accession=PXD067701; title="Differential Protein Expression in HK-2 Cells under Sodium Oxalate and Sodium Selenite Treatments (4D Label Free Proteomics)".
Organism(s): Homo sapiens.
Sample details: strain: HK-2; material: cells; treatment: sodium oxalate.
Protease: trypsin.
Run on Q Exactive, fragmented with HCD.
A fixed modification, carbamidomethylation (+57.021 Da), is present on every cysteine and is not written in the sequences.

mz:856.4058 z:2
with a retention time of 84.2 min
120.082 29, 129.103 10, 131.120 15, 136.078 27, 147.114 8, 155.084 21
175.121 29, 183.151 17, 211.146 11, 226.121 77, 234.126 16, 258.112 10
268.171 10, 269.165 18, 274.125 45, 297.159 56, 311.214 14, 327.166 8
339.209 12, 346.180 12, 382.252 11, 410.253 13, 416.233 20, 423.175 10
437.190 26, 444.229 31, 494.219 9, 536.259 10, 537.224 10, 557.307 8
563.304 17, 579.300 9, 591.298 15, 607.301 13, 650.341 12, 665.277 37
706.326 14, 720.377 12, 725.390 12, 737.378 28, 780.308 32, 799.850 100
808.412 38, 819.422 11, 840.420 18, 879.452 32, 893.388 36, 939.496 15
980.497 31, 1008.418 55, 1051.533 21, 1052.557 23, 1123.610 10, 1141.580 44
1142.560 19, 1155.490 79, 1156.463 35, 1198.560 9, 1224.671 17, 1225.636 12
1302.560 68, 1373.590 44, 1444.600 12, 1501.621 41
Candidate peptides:
* IPGAAFFDIDQCSDR, 99%
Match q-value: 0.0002
From protein: 3-mercaptopyruvate sulfurtransferase (MPST, P25325)
Neutral mass: 1710.797 Da
Cleavage: one end was not made by the enzyme
Matched peaks: imm F at 120.082, y1 at 175.121, a2 at 183.151, b2 at 211.146, int PGA at 226.121, b3 at 268.171, int PGAA at 297.159, b4 at 339.209, int PGAAF at 444.229, y4 at 537.224, b6 at 557.307, int PGAAFF at 591.298, y5 at 665.277, y6 at 780.308, y14^2 at 799.850, b8 at 819.422, y7 at 893.388, y8 at 1008.418, y9 at 1155.490, y10 at 1302.560, y11 at 1373.590, y12 at 1444.600, y13 at 1501.621